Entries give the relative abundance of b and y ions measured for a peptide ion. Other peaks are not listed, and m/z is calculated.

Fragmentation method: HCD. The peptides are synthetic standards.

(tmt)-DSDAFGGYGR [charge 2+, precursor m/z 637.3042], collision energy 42
1099.4894|50 b9
1042.4679|30 b8
929.4112|310 y9
879.4046|300 b7
842.3792|50 y8
822.3831|150 b6
765.3616|130 b5
727.3522|769 y7
656.3151|100 y6
618.2932|569 b4
547.2561|999 b3
509.2467|160 y5
452.2252|90 y4
432.2292|120 b2
395.2037|70 y3
345.1971|480 b1
232.1404|170 y2
175.1190|679 y1

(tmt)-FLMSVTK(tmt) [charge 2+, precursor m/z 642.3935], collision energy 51
907.5484|10 y6
794.4644|20 y5
708.3952|110 b4
663.4238|50 y4
621.3632|190 b3
576.3918|40 y3
490.3227|450 b2
477.3234|200 y2
377.2386|999 b1
376.2757|210 y1

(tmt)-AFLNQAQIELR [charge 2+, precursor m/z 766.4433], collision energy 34
1357.7677|100 b10
1244.6836|300 b9
1231.6793|350 y10
1115.6411|100 b8
1084.6110|200 y9
1002.5570|400 b7
971.5269|300 y8
874.4984|300 b6
857.4839|100 y7
803.4613|250 b5
729.4254|150 y6
675.4027|250 b4
658.3882|100 y5
561.3598|400 b3
530.3297|100 y4
448.2757|500 b2
417.2456|50 y3
301.2073|649 b1
288.2030|999 y2
175.1190|699 y1

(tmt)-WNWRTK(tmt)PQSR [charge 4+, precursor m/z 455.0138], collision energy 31
716.3718|150 b3
548.3121|649 b9+++
530.2924|699 b2
519.3015|400 b8+++
487.2623|649 y4
473.2876|999 y6++
467.9353|100 y9+++
444.2643|799 b6+++
436.7401|200 b4++
429.9210|100 y8+++
422.7637|300 y5++
416.2495|150 b1
262.1510|50 y2
244.1348|150 y4++
175.1190|400 y1

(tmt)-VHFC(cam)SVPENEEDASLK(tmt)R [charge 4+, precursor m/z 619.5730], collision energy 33
1516.7805|20 y11
1419.7277|30 y10
1290.6851|50 y9
1176.6422|30 y8
1047.5996|30 y7
959.4970|40 b6
918.5570|50 y6
860.4286|100 b5
808.4281|30 y12++
803.5300|80 y5
773.3966|90 b4
758.8939|999 y11++
710.3675|230 y10++
645.8462|220 y9++
613.3660|250 b3
588.8247|40 y8++
524.3034|90 y7++
506.2650|40 y11+++
466.2975|789 b2
459.7821|70 y6++
430.7180|80 b5++
402.2687|320 y5++
387.2019|180 b4++
329.2386|230 b1
307.1866|150 b3++
233.6524|130 b2++
175.1190|200 y1

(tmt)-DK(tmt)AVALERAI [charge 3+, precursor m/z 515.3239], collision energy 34
842.5094|68 y8
771.4723|68 y7
672.4039|164 y6
601.3668|110 y5
600.3873|328 y9++
593.3658|452 b7++
528.8445|602 b6++
488.2827|55 y4
472.3025|999 b5++
436.7839|766 b4++
387.2497|301 b3++
359.2401|246 y3
351.7312|274 b2++
345.1971|356 b1
203.1390|192 y2
132.1019|219 y1

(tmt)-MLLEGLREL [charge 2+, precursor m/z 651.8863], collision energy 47
942.5618|80 y8
886.5269|70 b6
829.4778|140 y7
773.4429|470 b5
716.4214|390 b4
587.3788|749 b3
530.3297|30 y4
521.8177|20 b7++
474.2948|999 b2
417.2456|110 y3
415.2425|20 y7++
361.2107|939 b1
261.1445|20 y2
132.1019|100 y1

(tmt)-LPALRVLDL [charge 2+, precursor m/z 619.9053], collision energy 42
896.5564|659 y8
799.5036|50 y7
728.4665|30 y6
624.4282|190 b4
615.3824|60 y5
554.3580|320 b8++
511.3441|599 b3
496.8445|110 b7++
440.3070|120 b2
390.7683|390 b5++
360.2129|10 y3
343.2543|999 b1
247.1288|130 y2
132.1019|50 y1

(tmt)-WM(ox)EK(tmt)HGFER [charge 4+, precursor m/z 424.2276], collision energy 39
692.3275|20 b3
645.3104|170 y5
566.3090|60 y7++
563.2849|70 b2
525.2963|90 b4++
508.2514|999 y4
501.7878|110 y6++
451.2299|200 y3
416.2495|210 b1
415.2268|30 b6+++
396.2196|10 b5+++
377.8751|10 y7+++
334.8609|60 y6+++
323.1588|280 y5++
304.1616|100 y2
226.1186|30 y3++
175.1190|330 y1